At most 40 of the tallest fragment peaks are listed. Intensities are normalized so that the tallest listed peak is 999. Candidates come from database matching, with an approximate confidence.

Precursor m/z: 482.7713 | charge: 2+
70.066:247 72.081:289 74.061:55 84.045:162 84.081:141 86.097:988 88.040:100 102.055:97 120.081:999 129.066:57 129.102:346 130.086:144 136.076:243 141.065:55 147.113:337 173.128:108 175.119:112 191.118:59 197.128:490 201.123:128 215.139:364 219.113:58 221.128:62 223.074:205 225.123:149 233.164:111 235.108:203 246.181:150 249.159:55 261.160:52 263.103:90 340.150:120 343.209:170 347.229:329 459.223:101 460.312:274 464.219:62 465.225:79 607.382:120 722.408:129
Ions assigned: F immonium at 120.081 | L/I immonium at 86.097 | a2 at 215.139 | y1-H2O at 129.102 | y1 at 147.113 | y3 at 347.229 | V immonium at 72.081 | y4 at 460.312 | internal-DF-CO at 235.108 | E-H2O immonium at 84.045 | y2 at 246.181 | b2-H2O at 225.123 | y1-NH3 at 130.086 | K-NH3 immonium at 84.081 | y6 at 722.408 | internal-TV at 201.123 | y5 at 607.382 | b3-H2O at 340.150 | internal-FI-CO at 233.164 | internal-TV-CO at 173.128 | D immonium at 88.040 | a1 at 102.055 | internal-DF at 263.103 | T immonium at 74.061 | internal-FI at 261.160
Matches:
  ELDFITVK (0.99)
Error: +0.4 ppm
Explained intensity: 74%
Backbone bonds with an ion: 6 of 7
Protein: Adenylate/guanylate cyclase with GAF and PAS/PAC sensors (Osc7112_0339, K9VA35)
Protein positions: 789-796
Residues whose order the peaks leave open: E1-L2

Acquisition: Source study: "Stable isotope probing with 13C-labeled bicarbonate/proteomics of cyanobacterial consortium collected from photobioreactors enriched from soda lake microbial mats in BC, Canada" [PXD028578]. Source species: Phormidium sp. OSCR. Conditions of this sample: material: cell pellet; treatment: 13C-bicarbonate (2% 13C); setting: stirred photobioreactor, 16:8 h light:dark. Enzymatic digestion was performed using trypsin. Fragmentation: HCD; instrument: Q Exactive.